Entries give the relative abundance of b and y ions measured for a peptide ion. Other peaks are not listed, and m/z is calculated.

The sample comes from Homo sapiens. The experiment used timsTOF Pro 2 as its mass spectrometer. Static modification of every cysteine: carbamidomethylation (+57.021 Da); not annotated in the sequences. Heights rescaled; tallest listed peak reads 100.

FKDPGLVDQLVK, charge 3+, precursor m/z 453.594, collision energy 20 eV
246.181,37 <y2>
329.682,83 <b6^2>
359.265,41 <y3>
379.216,70 <b7^2>
487.324,49 <y4>
545.272,74 <b5>
602.351,100 <y5>
606.353,44 <y11^2>
658.356,95 <b6>
701.419,94 <y6>
871.525,60 <y8>
872.451,17 <b8>
1000.510,20 <b9>

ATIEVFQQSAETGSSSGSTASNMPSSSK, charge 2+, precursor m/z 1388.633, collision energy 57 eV
415.219,51 <b4>
505.262,45 <y5>
514.287,22 <b5>
636.302,44 <y6>
661.356,63 <b6>
750.345,34 <y7>
789.414,68 <b7>
837.377,100 <y8>
908.414,63 <y9>
917.473,53 <b8>
1004.505,76 <b9>
1204.584,89 <b11>
1327.579,18 <y14>
1471.633,41 <y16>
1572.681,42 <y17>

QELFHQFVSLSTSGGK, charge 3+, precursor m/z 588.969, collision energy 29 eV
348.188,31 <y4>
371.193,47 <b3>
392.193,45 <b6^2>
449.235,33 <y5>
515.261,44 <b8^2>
518.261,48 <b4>
536.267,47 <y6>
615.319,30 <b10^2>
624.323,60 <y12^2>
649.352,48 <y7>
655.320,19 <b5>
697.857,61 <y13^2>
736.384,97 <y8>
754.399,100 <y14^2>
818.920,38 <y15^2>
835.452,36 <y9>
930.447,64 <b7>
982.520,10 <y10>
1029.515,35 <b8>
1110.579,41 <y11>

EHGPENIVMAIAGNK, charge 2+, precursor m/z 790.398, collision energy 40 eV
267.109,61 <b2>
324.130,72 <b3>
389.214,67 <y4>
502.298,100 <y5>
573.336,95 <y6>
664.269,88 <b6>
704.376,58 <y7>
777.353,80 <b7>
803.444,31 <y8>
876.421,50 <b8>
916.528,37 <y9>
1030.571,48 <y10>
1191.583,32 <b11>
1256.667,42 <y12>
1313.688,56 <y13>

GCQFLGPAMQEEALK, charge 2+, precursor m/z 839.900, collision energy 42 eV
346.118,78 <b3>
460.277,100 <y4>
493.186,84 <b4>
663.292,76 <b6>
717.378,24 <y6>
831.382,37 <b8>
1016.508,42 <y9>
1073.530,28 <y10>
1186.614,30 <y11>
1333.682,42 <y12>
1419.603,28 <b13>

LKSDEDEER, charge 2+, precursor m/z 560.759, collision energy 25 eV
548.231,51 <y4>
677.274,41 <y5>
792.301,48 <y6>
879.333,100 <y7>
1007.428,31 <y8>

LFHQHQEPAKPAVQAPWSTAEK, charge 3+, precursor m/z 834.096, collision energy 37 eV
398.219,88 <b3>
460.722,100 <b7^2>
526.277,54 <b4>
535.272,50 <y5>
544.767,87 <b9^2>
608.815,32 <b10^2>
663.336,69 <b5>
742.399,72 <y14^2>
791.395,40 <b6>
806.423,71 <b14^2>
818.404,21 <y7>
841.942,92 <b15^2>
889.441,82 <y8>
920.437,17 <b7>
1017.490,64 <b8>
1017.500,24 <y9>
1088.527,38 <b9>
1113.066,56 <b20^2>
1116.568,28 <y10>
1187.605,60 <y11>
1284.658,84 <y12>

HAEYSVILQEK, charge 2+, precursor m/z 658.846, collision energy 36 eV
338.146,94 <b3>
404.214,62 <y3>
501.209,65 <b4>
517.298,37 <y4>
588.241,78 <b5>
630.382,90 <y5>
687.310,57 <b6>
729.451,60 <y6>
800.394,71 <b7>
816.483,60 <y7>
913.478,35 <b8>
979.546,100 <y8>
1108.589,25 <y9>
1179.626,76 <y10>

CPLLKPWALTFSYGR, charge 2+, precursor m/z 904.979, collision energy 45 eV
258.091,19 <b2>
371.175,46 <b3>
395.204,14 <y3>
482.236,14 <y4>
484.259,100 <b4>
612.354,34 <b5>
629.304,27 <y5>
709.407,18 <b6>
730.352,18 <y6>
843.436,4 <y7>
895.486,11 <b7>
914.473,8 <y8>
966.523,9 <b8>
1079.607,16 <b9>
1100.552,14 <y9>
1197.605,28 <y10>
1325.700,16 <y11>
1327.723,9 <b11>
1414.755,6 <b12>
1551.868,12 <y13>

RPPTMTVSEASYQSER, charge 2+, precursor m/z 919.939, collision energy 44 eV
351.214,100 <b3>
391.194,9 <y3>
682.315,25 <y5>
684.350,59 <b6>
783.418,28 <b7>
840.385,22 <y7>
870.450,25 <b8>
999.493,41 <b9>
1056.459,51 <y9>
1157.562,30 <b11>
1448.684,20 <b13>
1488.663,23 <y13>
1535.716,34 <b14>
1664.758,19 <b15>
1682.769,40 <y15>

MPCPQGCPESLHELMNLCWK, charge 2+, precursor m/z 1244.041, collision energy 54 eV
389.131,81 <b3>
493.223,62 <y3>
606.307,21 <y4>
614.242,58 <b5>
671.264,57 <b6>
720.350,100 <y5>
831.295,96 <b7>
851.390,21 <y6>
1093.517,23 <y8>
1230.576,36 <y9>
1257.506,52 <b11>
1523.608,19 <b13>

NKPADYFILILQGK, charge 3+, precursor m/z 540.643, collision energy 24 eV
332.193,19 <y3>
418.701,25 <b7^2>
445.277,17 <y4>
475.243,31 <b8^2>
526.262,22 <b5>
531.785,36 <b9^2>
558.361,100 <y5>
588.327,23 <b10^2>
671.445,39 <y6>
689.325,43 <b6>
689.392,2 <y12^2>
784.529,20 <y7>
836.394,36 <b7>
931.598,12 <y8>
949.478,21 <b8>
1062.562,8 <b9>
1094.661,7 <y9>

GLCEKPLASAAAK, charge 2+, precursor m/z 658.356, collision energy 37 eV
289.187,24 <y3>
331.143,25 <b3>
360.224,19 <y4>
447.256,21 <y5>
460.186,15 <b4>
518.293,71 <y6>
588.281,24 <b5>
631.377,21 <y7>
728.430,100 <y8>
798.418,20 <b7>
856.525,30 <y9>
869.455,15 <b8>
956.487,7 <b9>
985.568,13 <y10>
1027.524,48 <b10>
1098.561,15 <b11>
1145.598,23 <y11>
1169.598,11 <b12>